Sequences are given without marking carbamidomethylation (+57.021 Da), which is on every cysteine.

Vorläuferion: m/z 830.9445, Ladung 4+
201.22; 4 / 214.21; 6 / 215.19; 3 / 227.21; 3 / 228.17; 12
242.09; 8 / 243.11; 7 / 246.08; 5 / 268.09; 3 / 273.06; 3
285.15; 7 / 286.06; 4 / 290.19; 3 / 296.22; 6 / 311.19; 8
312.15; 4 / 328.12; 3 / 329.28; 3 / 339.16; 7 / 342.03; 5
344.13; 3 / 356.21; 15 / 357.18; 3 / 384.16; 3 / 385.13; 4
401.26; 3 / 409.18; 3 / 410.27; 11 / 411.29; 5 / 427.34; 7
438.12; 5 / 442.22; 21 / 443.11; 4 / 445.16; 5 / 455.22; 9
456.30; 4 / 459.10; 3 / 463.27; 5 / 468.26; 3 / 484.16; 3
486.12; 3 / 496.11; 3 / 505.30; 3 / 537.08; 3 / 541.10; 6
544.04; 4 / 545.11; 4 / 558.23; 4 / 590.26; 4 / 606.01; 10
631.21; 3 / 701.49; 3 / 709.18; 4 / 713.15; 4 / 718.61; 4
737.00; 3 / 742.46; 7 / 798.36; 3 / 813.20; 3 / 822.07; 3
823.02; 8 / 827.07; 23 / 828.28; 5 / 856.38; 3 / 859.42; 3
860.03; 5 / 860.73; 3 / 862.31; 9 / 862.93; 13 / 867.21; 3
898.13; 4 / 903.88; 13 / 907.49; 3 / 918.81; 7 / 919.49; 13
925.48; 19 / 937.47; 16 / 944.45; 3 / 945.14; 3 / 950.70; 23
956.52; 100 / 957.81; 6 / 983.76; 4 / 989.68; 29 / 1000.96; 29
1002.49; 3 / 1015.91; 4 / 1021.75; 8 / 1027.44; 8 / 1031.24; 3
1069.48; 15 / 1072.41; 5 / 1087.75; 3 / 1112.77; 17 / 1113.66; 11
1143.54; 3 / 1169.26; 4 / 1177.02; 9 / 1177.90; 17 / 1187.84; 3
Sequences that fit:
1. AGLNVGTNQLESHYLAGGNVDRVVNALIAAQR (prob. 99%)
Monoisotopic mass: 3319.7385 Da | Share of listed intensity explained: 46% | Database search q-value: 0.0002 | Protein's organism: Bacillus subtilis | Measured neutral mass: 3319.749 Da | Stretches of unproven order: A1-L3, G6-T7, N8-Q9, S12-Y14, G17-D21, R22-N25, A26-I28, A29-R32
Fragment assignments:
- 228.17: b5^2
- 242.09: b3
- 356.21: b4
- 445.16: y4
- 455.22: b5
- 606.01: y11^2
- 742.46: y7
- 823.02: y23^3
- 827.07: y16^2
- 862.93: y17^2
- 903.88: y25^3
- 919.49: y18^2
- 937.47: y9-H2O or y26^3
- 956.52: y27^3
- 989.68: b20-H2O^2 or y28^3
- 1000.96: y19^2 or b30-H2O^3
- 1069.48: y20^2 or a11
- 1112.77: y21^2
- 1177.02: y22^2

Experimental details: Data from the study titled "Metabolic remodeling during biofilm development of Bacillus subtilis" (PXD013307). The sample was sourced from Bacillus subtilis subsp. subtilis NCIB 3610 = ATCC 6051 = DSM 10. Sample details: strain: NCIB 3610; material: pellicle biofilm cells; time: 32 h. Proteins were cut into peptides with trypsin. Peptides were fragmented with HCD. Fragment m/z values are accurate only to about 0.5.